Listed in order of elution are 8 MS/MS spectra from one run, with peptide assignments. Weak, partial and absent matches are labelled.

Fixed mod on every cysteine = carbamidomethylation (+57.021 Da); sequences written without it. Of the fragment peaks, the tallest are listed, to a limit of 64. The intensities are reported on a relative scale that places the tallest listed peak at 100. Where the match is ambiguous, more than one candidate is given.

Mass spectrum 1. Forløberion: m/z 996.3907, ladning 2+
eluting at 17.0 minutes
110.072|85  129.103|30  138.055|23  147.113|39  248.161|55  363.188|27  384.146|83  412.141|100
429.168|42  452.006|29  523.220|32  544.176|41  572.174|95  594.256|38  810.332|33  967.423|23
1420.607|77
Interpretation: CGGHCPGQAQESEACDTK (0.90)
Modified residues: only the fixed ones
Formula: C75H118N26O32S3
Matched intensity: 86%
Bonds covered: 8 of 17
Fragment assignments: 147.113 y1; 248.161 y2; 363.188 y3; 523.220 y4; 594.256 y5; 810.332 y7; 1420.607 y13; 412.141 b4; 572.174 b5; 129.103 y1-H2O; 384.146 a4; 544.176 a5; 110.072 imm(H)

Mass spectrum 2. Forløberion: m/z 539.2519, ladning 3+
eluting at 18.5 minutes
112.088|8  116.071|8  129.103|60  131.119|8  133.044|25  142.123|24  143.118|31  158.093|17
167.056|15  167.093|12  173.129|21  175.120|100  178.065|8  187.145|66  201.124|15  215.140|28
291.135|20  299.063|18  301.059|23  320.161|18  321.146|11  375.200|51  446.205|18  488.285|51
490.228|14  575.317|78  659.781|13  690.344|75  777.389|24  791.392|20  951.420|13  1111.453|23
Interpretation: none found

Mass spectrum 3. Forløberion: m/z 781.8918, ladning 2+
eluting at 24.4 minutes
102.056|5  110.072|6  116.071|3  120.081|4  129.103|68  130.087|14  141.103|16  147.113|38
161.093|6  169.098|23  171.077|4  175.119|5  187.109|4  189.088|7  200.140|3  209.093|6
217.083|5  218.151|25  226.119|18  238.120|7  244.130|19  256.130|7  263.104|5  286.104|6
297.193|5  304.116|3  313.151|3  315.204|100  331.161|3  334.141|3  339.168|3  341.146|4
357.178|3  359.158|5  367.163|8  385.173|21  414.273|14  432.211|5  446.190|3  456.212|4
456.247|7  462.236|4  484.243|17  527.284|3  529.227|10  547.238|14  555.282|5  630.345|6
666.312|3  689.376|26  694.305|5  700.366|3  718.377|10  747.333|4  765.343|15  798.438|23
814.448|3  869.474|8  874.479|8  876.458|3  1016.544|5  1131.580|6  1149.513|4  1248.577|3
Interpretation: TSDKDFAPASEVPAK (0.99)
Modified residues: none
Formula: C68H107N17O25
Matched intensity: 81%
Bonds covered: 11 of 14
Fragment assignments: 147.113 y1; 218.151 y2; 315.204 y3; 414.273 y4; 630.345 y6; 798.438 y8; 869.474 y9; 1016.544 y10; 1131.580 y11; 189.088 b2; 304.116 b3; 432.211 b4; 547.238 b5; 694.305 b6; 765.343 b7; 1149.513 b11; 1248.577 b12; 129.103 y1-H2O; 130.087 y1-NH3; 200.140 y2-H2O; 297.193 y3-H2O; 171.077 b2-H2O; 286.104 b3-H2O; 529.227 b5-H2O; 747.333 b7-H2O; 161.093 a2; 666.312 a6; 141.103 int. AP-CO; 169.098 int. AP; 217.083 int. SE; 238.120 int. PAS-H2O; 244.130 int. DK; 256.130 int. PAS; 263.104 int. DF; 313.151 int. SDK-H2O; 331.161 int. SDK; 334.141 int. DFA; 359.158 int. DKD; 385.173 int. PASE; 446.190 int. SDKD; 462.236 int. KDFA; 484.243 int. PASEV; 102.056 imm(E); 120.081 imm(F)

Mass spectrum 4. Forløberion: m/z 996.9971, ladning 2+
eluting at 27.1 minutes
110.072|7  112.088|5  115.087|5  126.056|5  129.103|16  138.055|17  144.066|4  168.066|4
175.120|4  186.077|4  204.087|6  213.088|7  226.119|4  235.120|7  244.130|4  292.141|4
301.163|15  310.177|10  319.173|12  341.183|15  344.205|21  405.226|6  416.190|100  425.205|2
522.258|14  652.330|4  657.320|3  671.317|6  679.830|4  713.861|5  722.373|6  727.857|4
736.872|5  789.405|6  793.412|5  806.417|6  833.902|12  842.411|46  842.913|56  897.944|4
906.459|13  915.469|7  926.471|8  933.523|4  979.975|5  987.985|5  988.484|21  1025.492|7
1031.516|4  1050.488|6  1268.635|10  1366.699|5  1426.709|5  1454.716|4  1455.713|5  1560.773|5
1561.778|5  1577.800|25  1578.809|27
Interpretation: SGRDPNHFRPHGLPDKY (0.99)
Modified residues: none
Formula: C88H129N29O25
Matched intensity: 73%
Bonds covered: 9 of 16
Fragment assignments: 310.177 y2; 425.205 y3; 522.258 y4; 926.471 y8; 1366.699 y11; 1577.800 y13; 789.405 y13++; 301.163 b3; 416.190 b4; 679.830 b12++; 842.411 b15++; 906.459 b16++; 1560.773 y13-NH3; 1050.488 b9-NH3; 671.317 b12-NH3++; 1454.716 b13-NH3; 727.857 b13-NH3++; 833.902 b15-NH3++; 897.944 b16-NH3++; 987.985 prec-H2O++; 988.484 prec-NH3++; 213.088 int. DP; 235.120 int. PH; 244.130 int. DK; 292.141 int. PHG; 341.183 int. PDK; 405.226 int. PHGL; 652.330 int. PNHFR; 110.072 imm(H); 112.088 imm(R-NH3); 842.913 b15++ 13C; 1455.713 b13-NH3 13C; 1561.778 y13-NH3 13C; 1578.809 y13 13C

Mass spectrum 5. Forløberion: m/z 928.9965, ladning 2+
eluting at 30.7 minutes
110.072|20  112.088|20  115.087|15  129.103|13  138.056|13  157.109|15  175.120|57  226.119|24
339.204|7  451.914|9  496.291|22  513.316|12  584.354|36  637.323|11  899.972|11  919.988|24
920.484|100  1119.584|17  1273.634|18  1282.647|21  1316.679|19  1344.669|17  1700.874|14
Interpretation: RPAIHYSVYGEAPQIR (0.90)
Modified residues: none
Formula: C84H129N25O23
Matched intensity: 88%
Bonds covered: 6 of 15
Fragment assignments: 175.120 y1; 513.316 y4; 584.354 y5; 1119.584 y10; 1282.647 y11; 1700.874 y15; 1273.634 b11; 637.323 b11++; 1344.669 b12; 157.109 y1-H2O; 496.291 y4-NH3; 1316.679 a12; 919.988 prec-H2O++; 920.484 prec-NH3++; 226.119 int. PQ; 339.204 int. PQI; 110.072 imm(H); 112.088 imm(R-NH3)

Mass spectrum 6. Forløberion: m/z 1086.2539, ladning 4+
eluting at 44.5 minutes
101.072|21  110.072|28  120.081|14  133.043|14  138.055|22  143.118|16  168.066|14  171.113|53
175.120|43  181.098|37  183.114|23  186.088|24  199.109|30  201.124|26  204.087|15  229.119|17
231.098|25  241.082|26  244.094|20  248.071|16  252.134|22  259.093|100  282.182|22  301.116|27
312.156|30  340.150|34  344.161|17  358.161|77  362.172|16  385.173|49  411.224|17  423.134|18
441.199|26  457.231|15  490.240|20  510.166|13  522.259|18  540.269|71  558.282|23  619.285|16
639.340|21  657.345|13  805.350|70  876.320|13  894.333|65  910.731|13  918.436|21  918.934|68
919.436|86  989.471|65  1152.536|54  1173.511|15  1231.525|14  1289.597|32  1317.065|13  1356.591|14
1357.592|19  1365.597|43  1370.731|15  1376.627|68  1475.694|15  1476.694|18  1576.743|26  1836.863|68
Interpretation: EEVVTVGNSVDQGLGQPTADSCFDPYTVSHYAIGEEWER (0.99)
Modified residues: only the fixed ones
Formula: C188H277N49O68S
Matched intensity: 84%
Bonds covered: 20 of 38
Fragment assignments: 175.120 y1; 490.240 y3; 619.285 y4; 805.350 y6; 918.436 y7; 989.471 y8; 1152.536 y9; 1289.597 y10; 1376.627 y11; 1475.694 y12; 1576.743 y13; 1836.863 y15; 918.934 y15++; 1173.511 y19++; 1317.065 y22++; 1365.597 y23++; 910.731 y23+++; 259.093 b2; 358.161 b3; 457.231 b4; 558.282 b5; 657.345 b6; 1356.591 y23-H2O++; 241.082 b2-H2O; 340.150 b3-H2O; 540.269 b5-H2O; 639.340 b6-H2O; 231.098 a2; 143.118 int. GL-CO; 171.113 int. GL; 181.098 int. PT-H2O; 183.114 int. VT-H2O; 186.088 int. QG; 199.109 int. PT; 201.124 int. VT; 229.119 int. EV; 244.094 int. DQ; 248.071 int. SC; 301.116 int. DQG; 344.161 int. PYT-H2O; 362.172 int. PYT; 385.173 int. PTAD; 423.134 int. CFD; 510.166 int. DSCF; 101.072 imm(Q); 110.072 imm(H); 120.081 imm(F); 133.043 imm(C(cam)); 919.436 y15++ 13C; 1476.694 y12 13C

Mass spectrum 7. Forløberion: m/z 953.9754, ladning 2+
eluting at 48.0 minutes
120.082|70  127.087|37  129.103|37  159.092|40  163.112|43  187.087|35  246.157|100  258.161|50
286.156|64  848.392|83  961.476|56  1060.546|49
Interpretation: VWFAEDVVLPENFDAR (0.90)
Modified residues: none
Formula: C89H127N21O26
Matched intensity: 77%
Bonds covered: 5 of 15
Fragment assignments: 246.157 y2; 848.392 y7; 961.476 y8; 1060.546 y9; 286.156 b2; 258.161 a2; 120.082 imm(F); 159.092 imm(W)

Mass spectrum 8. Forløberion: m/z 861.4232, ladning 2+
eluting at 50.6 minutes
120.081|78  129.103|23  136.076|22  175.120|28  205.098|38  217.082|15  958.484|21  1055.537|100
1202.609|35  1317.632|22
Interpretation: FGVTDFPSCYLLFR (0.90)
Modified residues: only the fixed ones
Formula: C82H116N18O21S
Matched intensity: 94%
Bonds covered: 6 of 13
Fragment assignments: 175.120 y1; 958.484 y7; 1055.537 y8; 1202.609 y9; 1317.632 y10; 205.098 b2; 217.082 int. TD; 120.081 imm(F); 136.076 imm(Y)

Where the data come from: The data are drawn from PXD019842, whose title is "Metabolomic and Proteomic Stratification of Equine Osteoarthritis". Biological source: Equus caballus. Recorded for this sample: material: synovial fluid; extract: native (no depletion). The digest was prepared with trypsin. The instrument in this experiment was Q Exactive.